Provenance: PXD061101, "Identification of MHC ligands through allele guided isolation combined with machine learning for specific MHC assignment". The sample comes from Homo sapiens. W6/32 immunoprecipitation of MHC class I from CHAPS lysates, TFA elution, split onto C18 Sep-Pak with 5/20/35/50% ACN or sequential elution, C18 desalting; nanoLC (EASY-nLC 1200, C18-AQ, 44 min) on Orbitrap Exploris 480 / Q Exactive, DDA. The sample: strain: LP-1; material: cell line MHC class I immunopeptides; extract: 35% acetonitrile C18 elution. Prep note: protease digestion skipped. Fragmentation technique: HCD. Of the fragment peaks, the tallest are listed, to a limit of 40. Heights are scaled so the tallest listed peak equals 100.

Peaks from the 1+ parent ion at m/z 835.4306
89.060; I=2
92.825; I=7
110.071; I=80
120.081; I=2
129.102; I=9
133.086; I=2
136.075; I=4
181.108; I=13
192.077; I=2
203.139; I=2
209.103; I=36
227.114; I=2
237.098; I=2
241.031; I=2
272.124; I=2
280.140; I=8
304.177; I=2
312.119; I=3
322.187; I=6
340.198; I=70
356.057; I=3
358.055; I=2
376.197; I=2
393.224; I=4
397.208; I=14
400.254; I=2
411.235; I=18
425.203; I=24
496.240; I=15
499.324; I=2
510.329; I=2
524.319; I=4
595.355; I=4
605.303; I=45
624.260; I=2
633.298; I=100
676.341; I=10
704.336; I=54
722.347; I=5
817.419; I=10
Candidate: (-17.03)-QEALAHAL
Estimated confidence: 0.99
Monoisotopic mass: 834.4236 Da; Explained intensity: 90%; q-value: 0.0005; Source protein: Nuclear mitotic apparatus protein 1 (NUMA1, Q14980); Protein positions: 1049-1056; Measured neutral mass: 834.423 Da
Peak annotations:
203.14 → y2
340.20 → y3
411.24 → y4
524.32 → y5
595.36 → y6
312.12 → b3
425.20 → b4
496.24 → b5
633.30 → b6
704.34 → b7
322.19 → y3-H2O
393.22 → y4-H2O
397.21 → a4
605.30 → a6
676.34 → a7
817.42 → parent-H2O
181.11 → int. AH-CO
209.10 → int. AH
280.14 → int. AHA
110.07 → H immonium